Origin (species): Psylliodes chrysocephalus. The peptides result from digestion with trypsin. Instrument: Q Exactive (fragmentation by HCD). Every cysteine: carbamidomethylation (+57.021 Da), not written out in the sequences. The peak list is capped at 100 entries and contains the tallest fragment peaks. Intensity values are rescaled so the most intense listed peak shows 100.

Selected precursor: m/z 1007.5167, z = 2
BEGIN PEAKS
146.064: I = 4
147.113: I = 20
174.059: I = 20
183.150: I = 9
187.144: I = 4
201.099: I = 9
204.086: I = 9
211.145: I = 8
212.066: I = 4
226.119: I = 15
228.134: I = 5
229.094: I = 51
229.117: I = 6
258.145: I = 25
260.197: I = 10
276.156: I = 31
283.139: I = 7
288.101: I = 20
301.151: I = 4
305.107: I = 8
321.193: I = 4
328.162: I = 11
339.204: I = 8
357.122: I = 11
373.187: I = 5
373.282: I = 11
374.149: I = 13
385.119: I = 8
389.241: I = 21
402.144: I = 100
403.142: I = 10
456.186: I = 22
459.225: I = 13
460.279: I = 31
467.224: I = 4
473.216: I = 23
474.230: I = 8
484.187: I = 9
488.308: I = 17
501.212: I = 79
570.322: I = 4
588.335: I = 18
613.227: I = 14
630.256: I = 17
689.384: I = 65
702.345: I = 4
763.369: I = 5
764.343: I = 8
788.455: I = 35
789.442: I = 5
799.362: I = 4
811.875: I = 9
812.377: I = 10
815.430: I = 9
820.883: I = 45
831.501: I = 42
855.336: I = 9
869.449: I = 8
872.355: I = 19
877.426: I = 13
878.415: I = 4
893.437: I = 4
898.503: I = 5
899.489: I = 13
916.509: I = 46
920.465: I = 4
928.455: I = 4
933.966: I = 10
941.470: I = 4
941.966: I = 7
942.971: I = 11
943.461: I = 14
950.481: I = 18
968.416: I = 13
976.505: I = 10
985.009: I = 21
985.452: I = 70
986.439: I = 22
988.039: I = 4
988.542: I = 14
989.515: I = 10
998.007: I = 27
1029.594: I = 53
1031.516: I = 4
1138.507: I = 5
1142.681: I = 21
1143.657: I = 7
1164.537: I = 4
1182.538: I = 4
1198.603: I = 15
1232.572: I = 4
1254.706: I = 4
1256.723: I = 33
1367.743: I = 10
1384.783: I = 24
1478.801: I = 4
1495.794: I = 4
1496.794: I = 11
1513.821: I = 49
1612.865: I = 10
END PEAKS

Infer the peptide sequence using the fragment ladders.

Precursor: m/z 1007.5167; charge: 2+; neutral mass: 2013.019 Da.

The y series is read from the C-terminus and starts from water plus a proton (19.018):
y1 147.113: +128.095 = K
y2 276.156: +129.043 = E
y3 389.241: +113.085 = L/I
y4 460.279: +71.038 = A
y5 588.335: +128.056 = Q
y6 689.384: +101.049 = T
y7 788.455: +99.071 = V
y8 916.509: +128.054 = Q
y9 1029.594: +113.085 = L/I
y10 1142.681: +113.087 = L/I
y11 1256.723: +114.042 = N
y12 1384.783: +128.060 = Q
y13 1513.821: +129.038 = E
Difference between MH+ and the last y ion: 500.21 = a stretch of undetermined residues

b series read N-terminus first; origin at a proton (1.007):
b1 174.059: +173.052 = M with the terminal +42.01
b2 288.101: +114.042 = N
b3 402.144: +114.043 = N
b4 501.212: +99.068 = V
b5 630.256: +129.044 = E
b7 872.355: +242.099 = maybe N + Q; order not shown

The peptide assignment is [Acetyl]-MNNVEQNLLQVTQAIEK, for which the calculated mass is 2013.020 Da. Caveat: nothing in these steps tells L from I.

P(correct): 0.99
Peak labels:
* 402.144 = b3
* 501.212 = b4
* 689.384 = y6
* 1029.594 = y9
* 229.094 = internal NN
* 1513.821 = y13
* 916.509 = y8
* 788.455 = y7
* 1256.723 = y11
* 460.279 = y4
* 276.156 = y2
* 258.145 = y2-H2O
* 1384.783 = y12
* 473.216 = a4
* 389.241 = y3
* 1142.681 = y10
* 174.059 = b1
* 147.113 = y1
* 288.101 = b2
* 872.355 = b7
* 588.335 = y5
* 630.256 = b5
* 613.227 = b5-NH3
* 899.489 = y8-NH3
* 968.416 = b8-NH3
* 374.149 = a3
* 1496.794 = y13-NH3
* 328.162 = internal NNV
* 1367.743 = y12-NH3
* 201.099 = internal NN-CO
* 484.187 = b4-NH3
* 855.336 = b7-NH3
* 385.119 = b3-NH3
* 283.139 = internal TQA-H2O
* 229.117 = internal VE
* 228.134 = internal NL
* 898.503 = y8-H2O
* 301.151 = internal TQA
* 570.322 = y5-H2O
* 146.064 = a1